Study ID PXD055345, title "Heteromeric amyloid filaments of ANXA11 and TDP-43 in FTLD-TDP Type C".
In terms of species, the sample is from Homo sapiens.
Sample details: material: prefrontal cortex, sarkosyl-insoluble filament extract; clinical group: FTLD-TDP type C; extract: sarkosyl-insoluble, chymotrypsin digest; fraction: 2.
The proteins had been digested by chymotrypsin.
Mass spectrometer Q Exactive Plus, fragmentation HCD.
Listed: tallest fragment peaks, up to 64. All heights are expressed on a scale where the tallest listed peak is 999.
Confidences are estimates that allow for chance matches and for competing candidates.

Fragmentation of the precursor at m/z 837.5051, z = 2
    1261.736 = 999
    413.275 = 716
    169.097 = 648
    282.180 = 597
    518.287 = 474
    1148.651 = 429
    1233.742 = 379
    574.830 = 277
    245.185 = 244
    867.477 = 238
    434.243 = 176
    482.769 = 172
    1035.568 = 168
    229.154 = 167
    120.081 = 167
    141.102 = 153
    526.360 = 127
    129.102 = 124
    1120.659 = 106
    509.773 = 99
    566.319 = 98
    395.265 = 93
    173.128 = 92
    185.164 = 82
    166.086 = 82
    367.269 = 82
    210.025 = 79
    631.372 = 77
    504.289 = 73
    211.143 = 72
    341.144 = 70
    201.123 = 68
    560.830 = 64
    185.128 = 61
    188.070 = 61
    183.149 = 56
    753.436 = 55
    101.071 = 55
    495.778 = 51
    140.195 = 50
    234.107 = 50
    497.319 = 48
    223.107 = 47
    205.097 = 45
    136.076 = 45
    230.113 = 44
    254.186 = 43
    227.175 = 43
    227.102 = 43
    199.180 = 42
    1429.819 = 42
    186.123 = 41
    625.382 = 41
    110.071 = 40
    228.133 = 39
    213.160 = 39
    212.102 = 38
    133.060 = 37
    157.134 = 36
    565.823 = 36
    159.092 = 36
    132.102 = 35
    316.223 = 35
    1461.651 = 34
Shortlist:
- RQVIQQNPALLPALL, 0.99
Modifications: none
Formula: C76H132N22O20
Error: -1.9 ppm
Intensity explained: 80%
Backbone bonds with an ion: 11 of 14
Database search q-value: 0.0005
From protein: UV excision repair protein RAD23 homolog A (RAD23A, P54725)
Observed mass: 1672.996 Da
Specificity: one end was not made by the enzyme
Identified fragments:
* 1261.74 = b(11)
* 413.28 = y(4)
* 169.10 = int(PA)
* 282.18 = int(PAL)
* 518.29 = b(9)(2+)
* 1148.65 = b(10)
* 1233.74 = a(11)
* 574.83 = b(10)(2+)
* 245.19 = y(2)
* 867.48 = b(7)
* 434.24 = b(7)(2+)
* 482.77 = b(8)(2+)
* 1035.57 = b(9)
* 141.10 = int(PA-CO)
* 526.36 = y(5)
* 1120.66 = a(10)
* 509.77 = b(9)-NH3(2+)
* 566.32 = b(10)-NH3(2+)
* 395.27 = y(4)-H2O
* 185.16 = int(VI-CO)
* 631.37 = b(11)(2+)
* 211.14 = int(LP)
* 185.13 = int(AL)
* 183.15 = int(LP-CO)
* 753.44 = b(6)
* 101.07 = imm. Q
* 497.32 = b(4)
* 227.18 = y(2)-H2O
* 1429.82 = b(13)
* 625.38 = b(5)
* 228.13 = int(QV)
* 213.16 = int(VI)
* 212.10 = int(NP)
* 157.13 = int(AL-CO)
* 565.82 = b(10)-H2O(2+)
* 132.10 = y(1)
* 316.22 = y(3)